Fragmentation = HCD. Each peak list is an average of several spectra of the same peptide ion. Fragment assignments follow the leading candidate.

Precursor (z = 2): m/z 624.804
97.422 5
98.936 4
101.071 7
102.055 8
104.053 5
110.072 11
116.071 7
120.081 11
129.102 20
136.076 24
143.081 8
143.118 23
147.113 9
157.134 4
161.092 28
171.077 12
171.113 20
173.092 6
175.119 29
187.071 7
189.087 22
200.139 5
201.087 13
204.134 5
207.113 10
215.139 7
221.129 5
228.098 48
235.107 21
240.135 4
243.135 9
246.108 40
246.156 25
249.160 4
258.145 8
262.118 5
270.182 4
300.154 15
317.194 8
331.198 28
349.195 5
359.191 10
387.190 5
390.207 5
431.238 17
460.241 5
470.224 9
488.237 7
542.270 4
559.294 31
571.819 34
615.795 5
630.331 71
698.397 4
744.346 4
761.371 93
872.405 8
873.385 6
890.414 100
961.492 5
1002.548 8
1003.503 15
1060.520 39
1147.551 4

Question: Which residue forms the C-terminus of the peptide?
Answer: That is arginine (R).

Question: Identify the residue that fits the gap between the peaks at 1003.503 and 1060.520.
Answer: Gap: 57.017 | Match: glycine (G) | Residue mass: 57.021

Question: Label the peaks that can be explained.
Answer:
ion	m/z
y1	175.119
y2	246.156
y3	317.194
y4	431.238
y5	559.294
y6	630.331
y7	761.371
y8	890.414
y9	1003.503
y10	1060.520
y11	1147.551
b2	189.087
b3	246.108
b4	359.191
b5	488.237
y5-NH3	542.270
y7-NH3	744.346
y8-H2O	872.405
y8-NH3	873.385
b2-H2O	171.077
b3-H2O	228.098
b5-H2O	470.224
a2	161.092
a4	331.198
a5	460.241
precursor-H2O 2+	615.795
internal AA	143.081
internal GL-CO	143.118
internal GL	171.113
internal LE-CO	215.139
internal SGL-H2O	240.135
internal LE	243.135
internal SGL	258.145
internal GLE	300.154
internal SGLE	387.190
imm(Q)	101.071
imm(E)	102.055
imm(M)	104.053

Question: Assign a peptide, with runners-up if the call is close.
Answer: TSGLEMAQNAAR
P(correct): 99%
Alternative assignments: nothing close

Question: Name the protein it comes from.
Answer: NADP-specific glutamate dehydrogenase (gdhA, P00370), residues 379 to 390.

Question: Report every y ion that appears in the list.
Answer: y1, y2, y3, y4, y5, y6, y7, y8, y9, y10 and y11.

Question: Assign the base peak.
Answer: m/z: 890.414 | Ion: y8 | Description: the last 8 residues (EMAQNAAR), charge 1+

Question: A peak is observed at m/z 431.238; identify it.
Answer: The signal at m/z 431.238 is annotated y4: the last 4 residues (NAAR), charge 1+.